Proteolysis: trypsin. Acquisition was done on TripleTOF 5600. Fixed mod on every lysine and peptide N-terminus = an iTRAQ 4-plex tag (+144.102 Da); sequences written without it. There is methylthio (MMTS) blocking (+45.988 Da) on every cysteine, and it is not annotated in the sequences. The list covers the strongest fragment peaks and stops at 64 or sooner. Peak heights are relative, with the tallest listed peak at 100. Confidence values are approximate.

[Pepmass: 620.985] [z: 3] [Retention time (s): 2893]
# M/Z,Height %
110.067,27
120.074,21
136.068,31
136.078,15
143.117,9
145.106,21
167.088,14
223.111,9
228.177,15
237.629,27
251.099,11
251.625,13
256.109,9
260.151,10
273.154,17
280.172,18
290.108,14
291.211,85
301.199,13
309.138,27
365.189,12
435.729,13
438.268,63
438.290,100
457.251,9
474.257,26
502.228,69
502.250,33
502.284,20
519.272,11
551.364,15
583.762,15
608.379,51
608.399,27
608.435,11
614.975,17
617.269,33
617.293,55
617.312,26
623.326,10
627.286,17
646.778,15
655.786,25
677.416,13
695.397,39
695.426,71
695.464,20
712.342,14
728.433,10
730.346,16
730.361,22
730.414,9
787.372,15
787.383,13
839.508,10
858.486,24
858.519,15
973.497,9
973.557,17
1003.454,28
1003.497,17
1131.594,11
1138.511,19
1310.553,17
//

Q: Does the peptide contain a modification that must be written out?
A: No, none to report.

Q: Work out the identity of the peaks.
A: 291.211 = y1; 438.290 = y2; 551.364 = y3; 608.379 = y4; 695.426 = y5; 858.486 = y6; 973.497 = y7; 1131.594 = y9; 365.189 = b2; 502.250 = b3; 251.625 = b3²⁺; 617.269 = b4; 309.138 = b4²⁺; 730.361 = b5; 787.383 = b6; 1003.454 = b8; 502.228 = b8²⁺; 583.762 = b9²⁺; 627.286 = b10²⁺; 1310.553 = b11; 655.786 = b11²⁺; 712.342 = b12²⁺; 677.416 = y5-H2O; 646.778 = b11-H2O²⁺; 280.172 = a1; 474.257 = a3; 614.975 = parent-H2O³⁺; 251.099 = internal-YS; 136.078 = immonium Y

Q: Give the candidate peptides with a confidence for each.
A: YGHDLGTDYSGIFK (prob. 0.99)

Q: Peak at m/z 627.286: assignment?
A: m/z 627.286 is b10²⁺: the first 10 residues (YGHDLGTDYS), charge 2+.

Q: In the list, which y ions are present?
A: y1, y2, y3, y4, y5, y6, y7 and y9.

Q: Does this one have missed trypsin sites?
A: No, none.

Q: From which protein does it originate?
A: Protein ILITYHIA (ILA, F4I893), residues 1186 to 1199; the same sequence is also encoded elsewhere (other genes: 4).